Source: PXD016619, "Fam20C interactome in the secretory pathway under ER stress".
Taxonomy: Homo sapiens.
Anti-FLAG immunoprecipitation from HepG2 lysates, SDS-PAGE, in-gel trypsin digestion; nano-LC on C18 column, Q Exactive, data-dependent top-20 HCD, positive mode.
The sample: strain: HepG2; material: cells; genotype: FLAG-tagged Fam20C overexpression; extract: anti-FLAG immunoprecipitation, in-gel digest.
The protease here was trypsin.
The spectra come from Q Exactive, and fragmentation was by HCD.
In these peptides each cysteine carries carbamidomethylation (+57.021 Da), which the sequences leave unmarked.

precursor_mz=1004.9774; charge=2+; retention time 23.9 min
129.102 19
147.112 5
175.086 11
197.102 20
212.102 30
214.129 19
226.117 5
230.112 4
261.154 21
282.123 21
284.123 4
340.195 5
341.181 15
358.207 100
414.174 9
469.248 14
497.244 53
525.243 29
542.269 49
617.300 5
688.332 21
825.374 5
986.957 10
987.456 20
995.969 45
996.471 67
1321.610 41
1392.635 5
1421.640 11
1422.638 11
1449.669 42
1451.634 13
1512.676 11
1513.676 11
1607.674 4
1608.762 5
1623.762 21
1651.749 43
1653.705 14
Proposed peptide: GRPGEPPAASSAAGDAGW(ox)PNK (40%)
Observed mass: 2007.940 Da
Explained peaks:
147.112: y1
261.154: y2
358.207: y3
617.300: y5
688.332: y6
214.129: b2
497.244: b5
1321.610: b15
1392.635: b16
1449.669: b17
1651.749: b18
129.102: y1-H2O
340.195: y3-H2O
341.181: y3-NH3
542.269: y4-H2O
197.102: b2-NH3
469.248: a5
995.969: parent-H2O++
996.471: parent-NH3++
212.102: int PN
230.112: int AAS
284.123: int PGE
414.174: int W(ox)PN